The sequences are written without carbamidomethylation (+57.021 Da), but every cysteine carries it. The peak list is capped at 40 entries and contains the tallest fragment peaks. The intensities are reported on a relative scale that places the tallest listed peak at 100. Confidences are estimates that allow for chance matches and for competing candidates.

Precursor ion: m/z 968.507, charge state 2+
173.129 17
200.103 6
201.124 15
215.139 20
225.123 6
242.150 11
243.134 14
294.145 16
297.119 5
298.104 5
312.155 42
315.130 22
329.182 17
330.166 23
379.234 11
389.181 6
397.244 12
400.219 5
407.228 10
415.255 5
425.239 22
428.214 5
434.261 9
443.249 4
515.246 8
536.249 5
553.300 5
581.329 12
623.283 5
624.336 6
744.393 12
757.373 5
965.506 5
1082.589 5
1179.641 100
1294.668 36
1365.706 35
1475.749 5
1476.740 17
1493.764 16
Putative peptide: EISIQADPIPQYFSSLK
Confidence: high
Runners-up: -
Modifications: none
Calculated mass: 1934.9989 Da
Bonds covered: 10 of 16
Source protein: Slr0806 protein (slr0806, P74033)
Protein positions: 248-264
Taxon: Synechocystis sp.
Residues whose order the peaks leave open: E1-I2, I9-Q11, S14-K17
Peak identities: 434.261 -> y4 | 581.329 -> y5 | 744.393 -> y6 | 1082.589 -> y9 | 1179.641 -> y10 | 1294.668 -> y11 | 1365.706 -> y12 | 1493.764 -> y13 | 243.134 -> b2 | 330.166 -> b3 | 443.249 -> b4 | 757.373 -> b7 | 1475.749 -> y13-H2O | 1476.740 -> y13-NH3 | 225.123 -> b2-H2O | 312.155 -> b3-H2O | 425.239 -> b4-H2O | 553.300 -> b5-H2O | 624.336 -> b6-H2O | 215.139 -> a2 | 415.255 -> a4 | 173.129 -> int. IS-CO | 200.103 -> int. QA | 201.124 -> int. IS | 242.150 -> int. IQ | 315.130 -> int. QAD | 329.182 -> int. SIQ | 389.181 -> int. PQY | 400.219 -> int. SIQA | 428.214 -> int. IQAD | 536.249 -> int. PQYF | 623.283 -> int. PQYFS

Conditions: The analysed material came from Synechocystis sp. PCC 6803 substr. GT-I. Experimental condition: strain: PCC 6803 substrain GT-I; material: cells; medium: BG-11; setting: turbidostat photobioreactor, artificial day-night light regime, 7% CO2. Digestion was done with trypsin. The measurements used Q Exactive HF as the mass spectrometer and HCD for fragmentation.